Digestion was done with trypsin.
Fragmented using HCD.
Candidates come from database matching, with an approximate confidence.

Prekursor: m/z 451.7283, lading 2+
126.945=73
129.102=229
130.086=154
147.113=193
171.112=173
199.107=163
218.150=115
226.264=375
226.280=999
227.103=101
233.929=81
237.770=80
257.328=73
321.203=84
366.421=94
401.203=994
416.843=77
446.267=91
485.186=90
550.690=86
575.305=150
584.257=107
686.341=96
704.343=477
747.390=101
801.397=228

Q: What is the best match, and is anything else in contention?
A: TPEEEVAK
Reliability: almost certain
Close rivals: none

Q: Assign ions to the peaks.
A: 129.102 y1-H2O+, 130.086 y1-NH3+, 147.113 y1+, 171.112 a2+, 199.107 b2+, 218.150 y2+, 227.103 int(PE), 401.203 y7++, 485.186 int(PEEE), 575.305 y5+, 584.257 int(PEEEV), 686.341 y6-H2O+, 704.343 y6+, 801.397 y7+

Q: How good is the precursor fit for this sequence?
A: m/z calculated: 451.7269. Resulting error: +3.1 ppm.

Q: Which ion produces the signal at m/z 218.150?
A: The peak at m/z 218.150 is y2+: the last 2 residues (AK), charge 1+.